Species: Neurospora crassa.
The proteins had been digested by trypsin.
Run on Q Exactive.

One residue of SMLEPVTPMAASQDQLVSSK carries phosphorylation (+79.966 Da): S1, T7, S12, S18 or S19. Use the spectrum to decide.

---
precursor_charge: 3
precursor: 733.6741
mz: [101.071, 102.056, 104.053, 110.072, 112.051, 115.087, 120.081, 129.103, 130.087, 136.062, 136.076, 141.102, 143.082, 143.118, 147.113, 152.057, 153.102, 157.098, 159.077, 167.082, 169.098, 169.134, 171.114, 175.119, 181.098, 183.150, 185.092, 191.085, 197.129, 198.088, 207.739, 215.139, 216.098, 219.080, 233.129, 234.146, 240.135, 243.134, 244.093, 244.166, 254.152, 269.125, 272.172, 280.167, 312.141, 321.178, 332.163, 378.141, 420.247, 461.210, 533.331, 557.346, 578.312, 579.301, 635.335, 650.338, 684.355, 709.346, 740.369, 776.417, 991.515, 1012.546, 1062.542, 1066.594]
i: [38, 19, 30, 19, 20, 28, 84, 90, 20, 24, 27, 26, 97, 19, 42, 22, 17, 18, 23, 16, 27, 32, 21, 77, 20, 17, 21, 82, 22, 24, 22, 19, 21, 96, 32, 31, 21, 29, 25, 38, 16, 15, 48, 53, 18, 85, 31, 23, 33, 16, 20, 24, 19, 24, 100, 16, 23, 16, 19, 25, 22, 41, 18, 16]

site: T7 | peptide: SMLEPVT(ph)PMAASQDQLVSSK. With the modification on T7 there is a fit to y9 at 991.515 and y10 at 1062.542; with it on S12 there is not. What is seen for b2 at 219.080, b3 at 332.163 and b4 at 461.210 fits T7 and does not fit S1. There is a fit between y3 at 321.178, y4 at 420.247 and y7 at 776.417 and T7, and none between y3 at 321.178, y4 at 420.247 and y7 at 776.417 and S18.

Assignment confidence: 0.95
Peak labels: 101.071 (immonium Q), 102.056 (immonium E), 104.053 (immonium M), 129.103 (y1-H2O), 130.087 (y1-NH3), 147.113 (y1), 191.085 (a2), 219.080 (b2), 234.146 (y2), 321.178 (y3), 332.163 (b3), 378.141 (PVT(ph) internal), 420.247 (y4), 461.210 (b4), 533.331 (y5), 740.369 (b7-H3PO4), 776.417 (y7), 991.515 (y9), 1062.542 (y10)